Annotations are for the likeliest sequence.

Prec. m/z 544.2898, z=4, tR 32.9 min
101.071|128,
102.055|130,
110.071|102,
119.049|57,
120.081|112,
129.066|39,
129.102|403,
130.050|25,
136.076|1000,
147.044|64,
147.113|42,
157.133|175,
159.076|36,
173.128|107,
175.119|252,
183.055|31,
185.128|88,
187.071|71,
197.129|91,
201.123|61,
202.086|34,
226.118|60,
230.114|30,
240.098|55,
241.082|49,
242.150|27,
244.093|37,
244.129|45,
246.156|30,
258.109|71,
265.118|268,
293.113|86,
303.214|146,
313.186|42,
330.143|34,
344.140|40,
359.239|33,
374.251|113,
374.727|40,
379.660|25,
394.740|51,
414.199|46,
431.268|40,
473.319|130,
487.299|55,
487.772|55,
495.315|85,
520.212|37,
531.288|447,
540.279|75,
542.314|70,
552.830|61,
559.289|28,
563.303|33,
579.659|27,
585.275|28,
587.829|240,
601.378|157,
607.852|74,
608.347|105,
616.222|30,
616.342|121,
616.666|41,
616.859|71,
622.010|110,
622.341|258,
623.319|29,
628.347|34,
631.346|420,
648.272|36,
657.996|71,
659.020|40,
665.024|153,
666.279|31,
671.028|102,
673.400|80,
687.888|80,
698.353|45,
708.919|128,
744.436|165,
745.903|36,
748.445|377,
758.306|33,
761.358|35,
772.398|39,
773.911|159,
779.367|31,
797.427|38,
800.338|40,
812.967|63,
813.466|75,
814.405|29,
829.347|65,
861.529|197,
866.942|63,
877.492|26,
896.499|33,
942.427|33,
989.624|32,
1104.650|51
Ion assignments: 101.071 -> Imm-Q, 102.055 -> Imm-E, 110.071 -> Imm-H, 120.081 -> Imm-F, 136.076 -> Imm-Y, 157.133 -> int(AI-CO), 175.119 -> y1, 185.128 -> int(AI), 230.114 -> int(EQ-CO), 240.098 -> int(EQ-H2O), 242.150 -> int(IQ), 244.093 -> int(QD), 244.129 -> int(DK), 258.109 -> int(EQ), 265.118 -> a2, 293.113 -> b2, 303.214 -> y2, 313.186 -> int(AIQ), 344.140 -> b5^2, 374.251 -> y3, 374.727 -> y6^2, 379.660 -> b6^2, 431.268 -> y7^2, 473.319 -> y4, 495.315 -> y8^2, 542.314 -> y14^3, 552.830 -> y9^2, 601.378 -> y5, 607.852 -> y10-H2O^2, 608.347 -> y10-NH3^2, 616.859 -> y10^2, 671.028 -> y17^3, 673.400 -> y11^2, 708.919 -> y12^2, 744.436 -> y13^2, 748.445 -> y6, 758.306 -> b6, 812.967 -> y14^2, 813.466 -> y14^2 13C, 829.347 -> b7, 861.529 -> y7, 877.492 -> y15^2, 942.427 -> b8, 989.624 -> y8, 1104.650 -> y9
Rank 1: YEQEHAAIQDKLFQVAKR (confident)
Modified residues: none; Formula: C97H152N28O29; Calculated mass: 2173.1280 Da; Error: +1.0 ppm; Backbone bonds with an ion: 17 of 17; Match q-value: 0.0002; Protein: MICOS complex subunit MIC25 (CHCHD6, Q9BRQ6); Protein positions: 90-107

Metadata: Taxonomy: Homo sapiens. Recorded for this sample: material: right atrium biopsy; clinical group: mitral valve regurgitation; fraction: 1. Digestion was done with trypsin. Mass spectrometer Q Exactive, fragmentation HCD.